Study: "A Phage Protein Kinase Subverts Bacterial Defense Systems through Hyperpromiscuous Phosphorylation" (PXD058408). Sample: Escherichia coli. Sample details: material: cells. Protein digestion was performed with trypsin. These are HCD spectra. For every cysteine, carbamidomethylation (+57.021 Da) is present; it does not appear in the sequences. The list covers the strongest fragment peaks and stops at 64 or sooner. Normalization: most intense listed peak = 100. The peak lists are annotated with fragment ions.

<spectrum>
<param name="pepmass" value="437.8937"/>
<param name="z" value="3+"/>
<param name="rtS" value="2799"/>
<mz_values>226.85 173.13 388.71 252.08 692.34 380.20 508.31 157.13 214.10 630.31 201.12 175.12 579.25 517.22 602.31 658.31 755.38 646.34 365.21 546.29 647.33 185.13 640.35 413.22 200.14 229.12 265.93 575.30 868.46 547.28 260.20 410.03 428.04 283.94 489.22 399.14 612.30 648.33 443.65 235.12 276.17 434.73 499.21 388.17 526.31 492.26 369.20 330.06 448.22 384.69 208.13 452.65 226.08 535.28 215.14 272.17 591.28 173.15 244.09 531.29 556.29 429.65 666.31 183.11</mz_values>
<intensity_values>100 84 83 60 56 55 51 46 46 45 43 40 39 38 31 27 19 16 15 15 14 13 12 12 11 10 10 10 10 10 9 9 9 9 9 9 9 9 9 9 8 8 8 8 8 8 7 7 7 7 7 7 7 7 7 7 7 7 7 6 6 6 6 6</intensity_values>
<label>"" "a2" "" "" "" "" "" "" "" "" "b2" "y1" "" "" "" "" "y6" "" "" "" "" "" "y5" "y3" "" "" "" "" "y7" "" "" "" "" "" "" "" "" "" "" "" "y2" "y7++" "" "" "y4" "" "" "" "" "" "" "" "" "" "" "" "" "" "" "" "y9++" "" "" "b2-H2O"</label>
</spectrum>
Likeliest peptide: SIENLDNLHTR
Match probability: 99%
Molecular formula: C54H90N18O20
Precursor error: +1.1 ppm
Bonds covered: 8 of 10
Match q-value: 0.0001
Neutral mass: 1310.659 Da
Order not shown by the fragments: S1-I2, E3-N4